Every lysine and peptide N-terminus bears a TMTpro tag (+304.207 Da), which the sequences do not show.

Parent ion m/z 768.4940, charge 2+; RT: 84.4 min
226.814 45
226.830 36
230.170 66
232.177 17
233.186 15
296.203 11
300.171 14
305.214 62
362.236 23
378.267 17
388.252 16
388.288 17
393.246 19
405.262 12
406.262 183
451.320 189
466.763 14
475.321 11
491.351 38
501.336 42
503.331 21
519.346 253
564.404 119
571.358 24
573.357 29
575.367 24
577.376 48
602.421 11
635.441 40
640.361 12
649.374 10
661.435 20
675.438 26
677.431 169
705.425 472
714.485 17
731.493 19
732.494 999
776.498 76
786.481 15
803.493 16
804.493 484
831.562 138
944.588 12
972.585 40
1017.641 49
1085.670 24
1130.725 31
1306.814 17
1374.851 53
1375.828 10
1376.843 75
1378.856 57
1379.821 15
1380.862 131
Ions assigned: 451.320 y(1) | 564.404 y(2) | 635.441 y(3) | 732.494 y(4) | 831.562 y(5) | 1017.641 y(6) | 1130.725 y(7) | 406.262 b(1) | 519.346 b(2) | 705.425 b(3) | 804.493 b(4) | 972.585 b(6) | 1085.670 b(7) | 714.485 y(4)-H2O | 501.336 b(2)-H2O | 786.481 b(4)-H2O | 378.267 a(1) | 491.351 a(2) | 677.431 a(3) | 776.498 a(4) | 944.588 a(6) | 300.171 internal LW | 305.214 intact tag
Top hit: TLWVPALK (99%)
Elemental formula: C62[13C]14H124N12[15N]4O16
Error: +0.1 ppm
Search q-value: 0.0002
Measured neutral mass: 1534.973 Da

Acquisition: Proteins were cut into peptides with trypsin. What were the spectra measured on? Orbitrap Fusion Lumos.